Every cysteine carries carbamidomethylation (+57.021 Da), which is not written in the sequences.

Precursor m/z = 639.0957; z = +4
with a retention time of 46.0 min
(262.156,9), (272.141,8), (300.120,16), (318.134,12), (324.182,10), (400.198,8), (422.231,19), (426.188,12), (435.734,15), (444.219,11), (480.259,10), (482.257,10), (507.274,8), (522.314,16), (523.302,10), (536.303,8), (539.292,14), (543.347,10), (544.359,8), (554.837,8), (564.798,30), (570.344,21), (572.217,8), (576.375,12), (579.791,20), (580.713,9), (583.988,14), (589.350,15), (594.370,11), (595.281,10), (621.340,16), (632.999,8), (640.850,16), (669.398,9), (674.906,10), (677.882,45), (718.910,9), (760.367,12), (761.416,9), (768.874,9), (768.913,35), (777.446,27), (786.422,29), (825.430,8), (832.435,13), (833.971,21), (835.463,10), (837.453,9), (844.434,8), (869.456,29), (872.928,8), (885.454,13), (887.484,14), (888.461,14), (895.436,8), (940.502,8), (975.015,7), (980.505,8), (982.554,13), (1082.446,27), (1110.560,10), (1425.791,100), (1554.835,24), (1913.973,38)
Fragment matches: 885.454: y9, 507.274: y10++, 621.340: y12++, 677.882: y13++, 833.971: y16++, 632.999: y18+++, 570.344: b5, 786.422: b7, 887.484: b8, 564.798: b10++, 1425.791: b13, 1110.560: y11-H2O, 768.913: y15-NH3++, 940.502: y18-NH3++, 869.456: b8-H2O, 435.734: b8-NH3++, 982.554: b9-H2O, 980.505: b18-H2O++, 318.134: int SET
Sequence: VRQSVSETLQAIIDKHGDIAASSK
Chance of being right: 0.90
Close rivals: -
Mods: none
Calculated mass: 2552.3558 Da
Mass error: -0.8 ppm
Share of listed intensity explained: 44%
Cleavages seen: 10 of 23
Measured neutral mass: 2552.354 Da

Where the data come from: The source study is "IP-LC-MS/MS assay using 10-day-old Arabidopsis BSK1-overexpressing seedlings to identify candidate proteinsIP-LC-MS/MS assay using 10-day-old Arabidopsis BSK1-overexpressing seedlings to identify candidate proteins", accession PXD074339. Sample from Arabidopsis thaliana. The study seeks proteins that interact with the kinase BSK1 in Arabidopsis. Sample conditions: material: seedlings; time: 10 days; extract: anti-GFP immunoprecipitation. Peptides were produced with trypsin as the protease. Recorded with CID fragmentation (instrument: timsTOF Pro).